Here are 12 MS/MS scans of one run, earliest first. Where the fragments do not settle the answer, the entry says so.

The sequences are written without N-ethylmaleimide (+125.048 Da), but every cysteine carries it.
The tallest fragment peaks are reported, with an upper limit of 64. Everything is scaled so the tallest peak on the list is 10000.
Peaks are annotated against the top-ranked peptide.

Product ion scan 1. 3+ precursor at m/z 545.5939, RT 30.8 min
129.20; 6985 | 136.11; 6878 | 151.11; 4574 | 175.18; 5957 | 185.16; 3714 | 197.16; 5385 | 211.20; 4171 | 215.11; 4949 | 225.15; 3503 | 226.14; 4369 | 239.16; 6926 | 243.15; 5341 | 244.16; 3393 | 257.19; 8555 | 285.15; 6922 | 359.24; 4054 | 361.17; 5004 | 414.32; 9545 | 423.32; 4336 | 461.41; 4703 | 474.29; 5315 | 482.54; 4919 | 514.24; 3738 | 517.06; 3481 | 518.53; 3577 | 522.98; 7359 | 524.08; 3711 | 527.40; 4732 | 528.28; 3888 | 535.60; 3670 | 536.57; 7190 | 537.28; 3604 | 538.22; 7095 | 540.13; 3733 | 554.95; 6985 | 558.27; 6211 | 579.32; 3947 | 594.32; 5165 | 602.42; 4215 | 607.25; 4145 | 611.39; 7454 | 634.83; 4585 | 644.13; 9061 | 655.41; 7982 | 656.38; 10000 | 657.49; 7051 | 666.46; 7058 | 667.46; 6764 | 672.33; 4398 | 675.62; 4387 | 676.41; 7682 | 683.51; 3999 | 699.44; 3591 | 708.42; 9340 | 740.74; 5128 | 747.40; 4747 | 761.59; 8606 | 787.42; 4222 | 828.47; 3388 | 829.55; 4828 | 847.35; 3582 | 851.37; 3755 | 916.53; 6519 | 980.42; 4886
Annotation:
175.18  y1
423.32  y3
538.22  y4
666.46  y5
851.37  y7
980.42  y8
554.95  y9 2+
611.39  y10 2+
285.15  b2
414.32  b3
527.40  b4
655.41  b5
257.19  a2
Possible sequences:
1. [+42.0106]-LEEIKENAQDTM[+15.9949]R [85%]
Monoisotopic mass: 1633.7618 Da | Error: -1.1 ppm | Explained intensity: 24% | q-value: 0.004 | Protein match: Torsin-1A-interacting protein 2 (TOR1AIP2, Q8NFQ8) | Position in protein: 196-208 | Order not shown by the fragments: L1-E2, N7-A8, T11-M12

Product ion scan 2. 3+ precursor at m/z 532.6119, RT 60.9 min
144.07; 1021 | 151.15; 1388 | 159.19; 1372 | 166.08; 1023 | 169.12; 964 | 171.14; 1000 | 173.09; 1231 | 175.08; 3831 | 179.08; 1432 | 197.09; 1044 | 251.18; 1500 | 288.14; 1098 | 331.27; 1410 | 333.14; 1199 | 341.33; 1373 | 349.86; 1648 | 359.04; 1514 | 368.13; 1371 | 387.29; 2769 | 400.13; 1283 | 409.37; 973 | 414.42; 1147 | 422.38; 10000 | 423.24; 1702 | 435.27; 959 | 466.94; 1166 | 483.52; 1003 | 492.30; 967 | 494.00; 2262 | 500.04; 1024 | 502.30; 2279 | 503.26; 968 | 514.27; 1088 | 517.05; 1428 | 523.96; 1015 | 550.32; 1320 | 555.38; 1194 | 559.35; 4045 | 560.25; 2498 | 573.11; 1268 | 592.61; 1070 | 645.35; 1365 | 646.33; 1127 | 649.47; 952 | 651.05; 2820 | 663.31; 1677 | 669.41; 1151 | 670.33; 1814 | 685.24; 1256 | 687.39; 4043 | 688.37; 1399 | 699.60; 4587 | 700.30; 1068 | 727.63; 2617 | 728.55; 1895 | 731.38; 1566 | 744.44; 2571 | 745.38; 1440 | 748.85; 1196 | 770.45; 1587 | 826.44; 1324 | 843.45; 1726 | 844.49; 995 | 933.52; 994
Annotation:
175.08  y1
288.14  y2
387.29  y3
502.30  y4
559.35  y5
687.39  y6
933.52  y8
523.96  y9 2+
592.61  y10 2+
550.32  b4
663.31  b5
645.35  b5-H2O
744.44  b6-H2O
144.07  a1
503.26  y4 M+1
688.37  y6 M+1
745.38  b6-H2O M+1
Possible sequences:
1. [+42.0106]-EQLHLVM[+15.9949]QGDVIR [85%]
Monoisotopic mass: 1594.8137 Da | Error: +0.1 ppm | Explained intensity: 30% | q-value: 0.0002 | Protein match: Myb-binding protein 1A (MYBBP1A, Q9BQG0) | Position in protein: 319-331 | Order not shown by the fragments: E1-L3, V6-M7

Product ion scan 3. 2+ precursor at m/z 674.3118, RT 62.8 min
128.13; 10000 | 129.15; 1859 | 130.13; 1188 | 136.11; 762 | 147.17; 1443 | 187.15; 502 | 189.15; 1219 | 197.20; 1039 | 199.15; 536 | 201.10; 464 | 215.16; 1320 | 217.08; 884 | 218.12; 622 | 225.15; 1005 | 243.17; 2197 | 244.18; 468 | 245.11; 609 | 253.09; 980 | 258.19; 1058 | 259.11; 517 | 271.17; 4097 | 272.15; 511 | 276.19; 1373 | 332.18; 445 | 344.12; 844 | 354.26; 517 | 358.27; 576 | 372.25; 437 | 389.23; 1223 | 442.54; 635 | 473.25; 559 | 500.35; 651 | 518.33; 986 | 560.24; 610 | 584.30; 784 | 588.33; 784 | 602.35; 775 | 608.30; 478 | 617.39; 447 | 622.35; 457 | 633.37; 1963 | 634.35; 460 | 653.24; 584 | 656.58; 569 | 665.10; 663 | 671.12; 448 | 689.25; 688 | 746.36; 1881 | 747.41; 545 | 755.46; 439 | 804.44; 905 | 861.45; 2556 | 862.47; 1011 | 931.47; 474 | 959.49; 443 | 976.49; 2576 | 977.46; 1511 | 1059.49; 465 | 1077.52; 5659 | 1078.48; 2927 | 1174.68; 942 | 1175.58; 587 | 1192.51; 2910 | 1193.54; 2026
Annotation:
147.17  y1
276.19  y2
389.23  y3
518.33  y4
633.37  y5
746.36  y6
861.45  y7
976.49  y8
1077.52  y9
1192.51  y10
271.17  b2
602.35  b5
258.19  y2-H2O
500.35  y4-H2O
1059.49  y9-H2O
253.09  b2-H2O
354.26  b3-H2O
584.30  b5-H2O
128.13  a1
243.17  a2
344.12  a3
931.47  a8
634.35  y5 M+1
747.41  y6 M+1
862.47  y7 M+1
977.46  y8 M+1
1078.48  y9 M+1
1193.54  y10 M+1
Possible sequences:
1. [+42.0106]-LDTDDLDEIEK [75%]

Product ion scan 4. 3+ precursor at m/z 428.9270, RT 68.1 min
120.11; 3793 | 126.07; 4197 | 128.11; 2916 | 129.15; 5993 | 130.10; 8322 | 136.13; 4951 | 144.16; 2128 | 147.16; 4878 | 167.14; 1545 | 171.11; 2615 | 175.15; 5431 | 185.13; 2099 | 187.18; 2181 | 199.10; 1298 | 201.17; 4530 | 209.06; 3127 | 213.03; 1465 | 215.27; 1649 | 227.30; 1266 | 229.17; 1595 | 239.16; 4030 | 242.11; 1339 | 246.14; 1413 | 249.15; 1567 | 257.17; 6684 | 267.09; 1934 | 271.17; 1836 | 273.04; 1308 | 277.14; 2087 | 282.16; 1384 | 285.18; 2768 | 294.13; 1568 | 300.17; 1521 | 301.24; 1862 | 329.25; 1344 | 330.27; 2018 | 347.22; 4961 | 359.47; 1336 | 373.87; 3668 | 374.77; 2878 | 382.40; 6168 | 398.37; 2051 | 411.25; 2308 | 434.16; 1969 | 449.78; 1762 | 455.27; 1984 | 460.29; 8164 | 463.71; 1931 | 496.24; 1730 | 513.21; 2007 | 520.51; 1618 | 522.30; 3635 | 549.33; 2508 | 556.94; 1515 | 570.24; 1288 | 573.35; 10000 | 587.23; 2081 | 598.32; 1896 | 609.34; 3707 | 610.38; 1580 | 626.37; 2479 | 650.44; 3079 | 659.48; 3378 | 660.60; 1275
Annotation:
147.16  y1
246.14  y2
359.47  y3
522.30  y4
659.48  y5
330.27  y5 2+
171.11  b1
513.21  b4
257.17  b4 2+
626.37  b5
382.40  b6 2+
463.71  b7 2+
520.51  b8 2+
129.15  y1-H2O
282.16  b2-NH3
271.17  a2
136.13  Imm-Y
660.60  y5 M+1
Possible sequences:
1. [+42.0106]-KQTLLHYLVK [85%]
Monoisotopic mass: 1283.7602 Da | Error: -0.8 ppm | Explained intensity: 30% | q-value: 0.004 | Order not shown by the fragments: Q2-L4

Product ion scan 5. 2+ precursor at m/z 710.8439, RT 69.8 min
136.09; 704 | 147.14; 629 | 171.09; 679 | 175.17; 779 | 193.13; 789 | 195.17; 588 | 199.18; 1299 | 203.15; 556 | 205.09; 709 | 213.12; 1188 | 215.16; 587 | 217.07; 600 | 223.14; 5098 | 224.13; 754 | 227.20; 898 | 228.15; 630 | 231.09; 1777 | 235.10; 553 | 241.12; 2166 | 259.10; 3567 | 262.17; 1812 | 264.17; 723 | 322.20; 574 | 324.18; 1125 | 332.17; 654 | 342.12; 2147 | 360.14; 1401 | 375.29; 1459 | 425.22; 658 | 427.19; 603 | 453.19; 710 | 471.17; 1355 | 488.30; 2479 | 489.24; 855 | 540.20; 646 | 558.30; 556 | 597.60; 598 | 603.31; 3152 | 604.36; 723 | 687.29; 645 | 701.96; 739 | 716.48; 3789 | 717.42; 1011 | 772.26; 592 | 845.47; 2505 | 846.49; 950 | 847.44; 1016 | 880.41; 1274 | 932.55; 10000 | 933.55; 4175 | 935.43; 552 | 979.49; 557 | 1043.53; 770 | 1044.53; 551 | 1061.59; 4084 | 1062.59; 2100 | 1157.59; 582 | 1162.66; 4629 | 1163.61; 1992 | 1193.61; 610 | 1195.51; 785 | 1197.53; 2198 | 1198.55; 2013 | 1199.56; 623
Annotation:
175.17  y1
262.17  y2
375.29  y3
488.30  y4
603.31  y5
716.48  y6
845.47  y7
932.55  y8
1061.59  y9
1162.66  y10
259.10  b2
360.14  b3
489.24  b4
1043.53  y9-H2O
241.12  b2-H2O
342.12  b3-H2O
471.17  b4-H2O
558.30  b5-H2O
687.29  b6-H2O
231.09  a2
332.17  a3
701.96  precursor-H2O 2+
604.36  y5 M+1
717.42  y6 M+1
846.49  y7 M+1
933.55  y8 M+1
1062.59  y9 M+1
1163.61  y10 M+1
Possible sequences:
1. [+42.0106]-TDTESELDLISR [85%]
Monoisotopic mass: 1419.6729 Da | Error: +0.2 ppm | Explained intensity: 65% | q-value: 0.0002 | Protein match: C-1-tetrahydrofolate synthase, cytoplasmic (MTHFD1, P11586) | Position in protein: 761-772 | Order not shown by the fragments: T1-D2

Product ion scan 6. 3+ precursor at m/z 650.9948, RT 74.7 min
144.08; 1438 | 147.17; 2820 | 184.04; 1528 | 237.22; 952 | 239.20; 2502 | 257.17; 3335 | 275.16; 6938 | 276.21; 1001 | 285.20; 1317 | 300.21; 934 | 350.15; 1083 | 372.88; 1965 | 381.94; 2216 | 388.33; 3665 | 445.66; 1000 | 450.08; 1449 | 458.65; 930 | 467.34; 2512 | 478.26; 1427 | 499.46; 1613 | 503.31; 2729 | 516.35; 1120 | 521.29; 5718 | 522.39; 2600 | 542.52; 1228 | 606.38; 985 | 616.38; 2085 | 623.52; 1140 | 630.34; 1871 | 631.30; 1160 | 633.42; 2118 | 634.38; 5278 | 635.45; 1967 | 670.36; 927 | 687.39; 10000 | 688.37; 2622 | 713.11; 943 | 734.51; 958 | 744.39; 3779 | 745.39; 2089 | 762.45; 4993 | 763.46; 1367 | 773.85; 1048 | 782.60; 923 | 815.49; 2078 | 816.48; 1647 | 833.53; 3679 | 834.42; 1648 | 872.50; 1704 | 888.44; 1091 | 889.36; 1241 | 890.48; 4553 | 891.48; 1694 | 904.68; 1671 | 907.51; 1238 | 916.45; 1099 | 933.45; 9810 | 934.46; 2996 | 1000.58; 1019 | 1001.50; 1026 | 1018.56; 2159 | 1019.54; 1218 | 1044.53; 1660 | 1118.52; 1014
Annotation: none
Possible sequences: unknown

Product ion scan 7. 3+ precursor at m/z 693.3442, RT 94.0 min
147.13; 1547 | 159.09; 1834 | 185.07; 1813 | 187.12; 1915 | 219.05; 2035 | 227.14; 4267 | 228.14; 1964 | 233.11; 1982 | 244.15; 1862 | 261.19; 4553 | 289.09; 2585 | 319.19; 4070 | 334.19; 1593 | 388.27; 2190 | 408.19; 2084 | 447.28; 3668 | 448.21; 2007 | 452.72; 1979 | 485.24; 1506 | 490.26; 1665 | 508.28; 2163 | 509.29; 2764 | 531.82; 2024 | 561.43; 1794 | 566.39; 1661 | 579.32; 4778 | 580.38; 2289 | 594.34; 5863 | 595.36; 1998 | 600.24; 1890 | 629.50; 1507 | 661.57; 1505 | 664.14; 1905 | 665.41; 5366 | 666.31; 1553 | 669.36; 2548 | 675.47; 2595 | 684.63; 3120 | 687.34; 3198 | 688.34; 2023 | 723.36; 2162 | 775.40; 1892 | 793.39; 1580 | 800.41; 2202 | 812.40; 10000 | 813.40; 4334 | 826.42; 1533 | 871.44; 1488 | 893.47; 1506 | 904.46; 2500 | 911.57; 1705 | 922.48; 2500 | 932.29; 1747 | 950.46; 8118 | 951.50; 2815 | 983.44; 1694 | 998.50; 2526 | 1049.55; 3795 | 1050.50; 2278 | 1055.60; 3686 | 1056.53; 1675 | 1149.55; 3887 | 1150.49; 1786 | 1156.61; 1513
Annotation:
147.13  y1
261.19  y2
447.28  y4
594.34  y5
665.41  y6
812.40  y7
911.57  y8
998.50  y9
1055.60  y10
1156.61  y11
508.28  b4
579.32  b5
793.39  b7
922.48  b8
244.15  y2-NH3
490.26  b4-H2O
775.40  b7-H2O
904.46  b8-H2O
531.82  b10-H2O 2+
1149.55  b11-H2O
687.34  precursor-H2O 3+
580.38  b5 M+1
595.36  y5 M+1
666.31  y6 M+1
813.40  y7 M+1
1056.53  y10 M+1
1150.49  b11-H2O M+1
Possible sequences:
1. [+42.0106]-NHTLALTETGSVFAFGENK [50%]

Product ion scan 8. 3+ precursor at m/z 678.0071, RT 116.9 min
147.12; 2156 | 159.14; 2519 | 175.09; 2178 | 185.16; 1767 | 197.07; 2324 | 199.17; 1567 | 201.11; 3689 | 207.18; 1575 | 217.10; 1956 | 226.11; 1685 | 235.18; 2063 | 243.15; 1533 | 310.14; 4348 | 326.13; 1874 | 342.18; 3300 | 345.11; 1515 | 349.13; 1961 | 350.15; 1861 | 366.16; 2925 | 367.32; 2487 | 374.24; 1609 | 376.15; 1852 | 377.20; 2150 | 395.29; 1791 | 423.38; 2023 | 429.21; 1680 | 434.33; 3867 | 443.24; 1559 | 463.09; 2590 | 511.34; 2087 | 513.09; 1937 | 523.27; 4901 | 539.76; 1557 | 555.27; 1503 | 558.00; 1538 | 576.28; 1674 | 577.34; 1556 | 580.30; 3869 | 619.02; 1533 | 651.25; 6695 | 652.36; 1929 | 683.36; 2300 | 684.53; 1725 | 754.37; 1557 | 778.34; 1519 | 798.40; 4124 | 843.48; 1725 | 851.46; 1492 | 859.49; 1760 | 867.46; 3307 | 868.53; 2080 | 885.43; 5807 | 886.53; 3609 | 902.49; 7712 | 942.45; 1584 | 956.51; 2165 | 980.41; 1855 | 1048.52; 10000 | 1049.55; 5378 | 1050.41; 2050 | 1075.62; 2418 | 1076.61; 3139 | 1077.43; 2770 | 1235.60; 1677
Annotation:
147.12  y1
310.14  y2
423.38  y3
683.36  y5
342.18  y5 2+
1048.52  y8
523.27  b5
580.30  b6
651.25  b7
376.15  b4-H2O
377.20  b4-NH3
434.33  b9-H2O 2+
366.16  a4
443.24  b9 2+ or y7 2+
798.40  y6 or b8
867.46  y7-H2O or b9-H2O
885.43  y7 or b9
652.36  b7 M+1
1049.55  y8 M+1
Possible sequences:
1. [+26.0157]-NGPVEGAFSVYSDFLLYK [80%]

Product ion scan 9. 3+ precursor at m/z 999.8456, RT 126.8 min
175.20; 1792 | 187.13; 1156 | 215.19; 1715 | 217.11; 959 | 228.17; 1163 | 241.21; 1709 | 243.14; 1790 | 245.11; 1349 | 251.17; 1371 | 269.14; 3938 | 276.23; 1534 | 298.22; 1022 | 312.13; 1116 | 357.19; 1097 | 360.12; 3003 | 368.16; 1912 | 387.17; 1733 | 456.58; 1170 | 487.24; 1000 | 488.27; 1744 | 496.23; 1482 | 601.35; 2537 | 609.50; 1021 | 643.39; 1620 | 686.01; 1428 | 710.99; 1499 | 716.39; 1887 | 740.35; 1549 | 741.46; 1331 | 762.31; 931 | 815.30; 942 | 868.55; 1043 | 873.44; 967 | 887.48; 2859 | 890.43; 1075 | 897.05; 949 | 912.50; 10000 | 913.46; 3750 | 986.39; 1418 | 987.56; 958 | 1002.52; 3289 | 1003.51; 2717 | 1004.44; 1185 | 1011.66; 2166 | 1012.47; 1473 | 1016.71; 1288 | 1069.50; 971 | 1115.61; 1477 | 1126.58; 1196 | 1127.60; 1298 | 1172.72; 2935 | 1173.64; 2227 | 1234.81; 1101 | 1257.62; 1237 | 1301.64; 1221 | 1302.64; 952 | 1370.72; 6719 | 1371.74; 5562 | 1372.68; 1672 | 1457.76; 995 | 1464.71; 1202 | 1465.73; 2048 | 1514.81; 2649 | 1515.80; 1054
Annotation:
175.20  y1
387.17  y3
488.27  y4
601.35  y5
716.39  y6
912.50  y8
1011.66  y9
1126.58  y10
1457.76  y13
1514.81  y14
269.14  b2
368.16  b3
496.23  b4
643.39  b5
1257.62  b11
251.17  b2-H2O
868.55  b7-H2O
241.21  a2
686.01  y12 2+ or b12 2+
1370.72  y12 or b12
913.46  y8 M+1
1012.47  y9 M+1
1515.80  y14 M+1
Possible sequences:
1. [+42.0106]-LLVQFQDEGGQLLGSPFDVPVDITPDR [85%]
Monoisotopic mass: 2996.5131 Da | Error: +0.6 ppm | Explained intensity: 46% | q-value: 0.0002 | Protein match: Notchless protein homolog 1 (NLE1, Q9NVX2) | Position in protein: 17-43 | Order not shown by the fragments: L1-L2, Q6-Q11, S15-F17, P20-V21, P25-D26

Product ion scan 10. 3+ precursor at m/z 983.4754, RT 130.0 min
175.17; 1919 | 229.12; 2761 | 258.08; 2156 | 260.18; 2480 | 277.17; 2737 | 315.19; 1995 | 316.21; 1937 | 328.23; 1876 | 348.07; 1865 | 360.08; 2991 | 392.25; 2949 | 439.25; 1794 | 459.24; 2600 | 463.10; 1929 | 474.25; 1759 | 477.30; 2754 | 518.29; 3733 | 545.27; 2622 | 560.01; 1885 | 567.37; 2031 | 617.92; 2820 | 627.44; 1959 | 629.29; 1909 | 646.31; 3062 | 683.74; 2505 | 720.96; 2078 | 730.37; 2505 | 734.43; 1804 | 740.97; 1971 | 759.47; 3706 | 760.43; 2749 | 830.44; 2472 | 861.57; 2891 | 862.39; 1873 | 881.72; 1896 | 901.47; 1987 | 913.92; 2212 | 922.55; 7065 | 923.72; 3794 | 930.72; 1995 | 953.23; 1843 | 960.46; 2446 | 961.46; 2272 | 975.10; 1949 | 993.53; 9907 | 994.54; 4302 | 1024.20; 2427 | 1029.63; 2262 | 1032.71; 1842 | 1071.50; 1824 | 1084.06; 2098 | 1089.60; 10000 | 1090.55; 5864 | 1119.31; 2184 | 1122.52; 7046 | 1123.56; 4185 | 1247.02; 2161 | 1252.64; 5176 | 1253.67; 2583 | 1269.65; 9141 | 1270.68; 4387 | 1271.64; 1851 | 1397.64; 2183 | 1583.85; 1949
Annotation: none
Possible sequences: no peptide assigned

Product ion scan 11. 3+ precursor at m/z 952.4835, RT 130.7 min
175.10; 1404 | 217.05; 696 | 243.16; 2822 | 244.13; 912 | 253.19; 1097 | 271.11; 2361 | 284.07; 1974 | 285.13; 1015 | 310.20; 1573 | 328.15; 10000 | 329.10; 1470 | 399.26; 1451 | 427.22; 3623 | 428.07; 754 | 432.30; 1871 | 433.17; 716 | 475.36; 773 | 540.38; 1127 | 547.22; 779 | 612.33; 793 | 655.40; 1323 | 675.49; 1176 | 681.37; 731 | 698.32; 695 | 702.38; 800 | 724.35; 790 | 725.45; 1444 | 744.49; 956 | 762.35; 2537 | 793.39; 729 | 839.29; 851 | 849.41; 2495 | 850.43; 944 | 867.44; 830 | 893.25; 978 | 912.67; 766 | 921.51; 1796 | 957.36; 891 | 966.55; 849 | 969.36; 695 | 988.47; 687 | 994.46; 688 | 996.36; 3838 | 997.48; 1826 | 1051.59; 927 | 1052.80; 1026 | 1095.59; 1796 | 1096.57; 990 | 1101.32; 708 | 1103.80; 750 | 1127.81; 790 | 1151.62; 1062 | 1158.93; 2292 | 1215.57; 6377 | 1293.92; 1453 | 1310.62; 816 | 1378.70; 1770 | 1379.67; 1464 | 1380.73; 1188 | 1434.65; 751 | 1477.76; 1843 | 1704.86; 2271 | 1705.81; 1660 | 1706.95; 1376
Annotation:
175.10  y1
432.30  y4
547.22  y5
762.35  y8
849.41  y9
996.36  y10
1095.59  y11
1378.70  y13
1704.86  y16
1051.59  y19 2+
1101.32  y20 2+
1158.93  y21 2+
1215.57  y22 2+
271.11  b2
328.15  b3
427.22  b4
540.38  b5
655.40  b6
867.44  b8
1151.62  b10
1477.76  b13
912.67  y17-H2O 2+
253.19  b2-H2O
243.16  a2
399.26  a4
675.49  b12 2+ or y7
921.51  y17 2+ or b16-H2O 2+
428.07  b4 M+1
433.17  y4 M+1
850.43  y9 M+1
997.48  y10 M+1
1096.57  y11 M+1
1379.67  y13 M+1
1705.81  y16 M+1
Possible sequences:
1. [+42.0106]-DLGVLDVIFHPTQPWVFSSGADGTVR [80%]

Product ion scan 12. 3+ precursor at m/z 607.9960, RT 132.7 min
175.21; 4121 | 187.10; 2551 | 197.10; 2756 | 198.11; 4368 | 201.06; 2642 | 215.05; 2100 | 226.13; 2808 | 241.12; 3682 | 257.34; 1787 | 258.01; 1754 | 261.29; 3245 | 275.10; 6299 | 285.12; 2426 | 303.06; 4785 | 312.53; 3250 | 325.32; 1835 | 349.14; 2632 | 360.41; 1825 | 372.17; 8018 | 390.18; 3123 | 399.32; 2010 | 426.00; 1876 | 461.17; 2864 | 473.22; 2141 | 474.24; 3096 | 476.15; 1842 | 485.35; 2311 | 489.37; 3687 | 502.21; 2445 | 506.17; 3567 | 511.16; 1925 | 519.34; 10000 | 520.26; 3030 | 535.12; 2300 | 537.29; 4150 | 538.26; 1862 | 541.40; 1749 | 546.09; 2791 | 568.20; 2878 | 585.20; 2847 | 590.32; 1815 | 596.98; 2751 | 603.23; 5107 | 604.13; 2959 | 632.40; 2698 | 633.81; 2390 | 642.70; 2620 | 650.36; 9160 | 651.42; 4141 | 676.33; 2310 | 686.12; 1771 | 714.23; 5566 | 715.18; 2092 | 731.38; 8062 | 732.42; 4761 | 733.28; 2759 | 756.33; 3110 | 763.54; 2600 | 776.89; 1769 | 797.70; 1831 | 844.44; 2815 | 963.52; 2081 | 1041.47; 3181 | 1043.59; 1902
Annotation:
261.29  y2
474.24  y4
603.23  y5
731.38  y6
844.44  y7
473.22  y8 2+
303.06  b2
390.18  b3
537.29  b4
650.36  b5
763.54  b6
285.12  b2-H2O
372.17  b3-H2O
632.40  b5-H2O
275.10  a2
538.26  b4 M+1
651.42  b5 M+1
732.42  y6 M+1
Possible sequences:
1. [+42.0106]-IFSFLLNTLQENVNK [90%]
Monoisotopic mass: 1820.9673 Da | Error: -0.6 ppm | Explained intensity: 38% | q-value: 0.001 | Protein match: Exportin-5 (XPO5, Q9HAV4) | Position in protein: 189-203 | Order not shown by the fragments: I1-F2, N12-V13, N14-K15

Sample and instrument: Species in the dataset: Homo sapiens and Mus musculus. Sample details: extract: in-gel tryptic digest. Proteins were cut into peptides with trypsin. Instrument: Orbitrap Fusion Lumos, HCD. Fragment masses are of low resolution, good to about 0.5 m/z.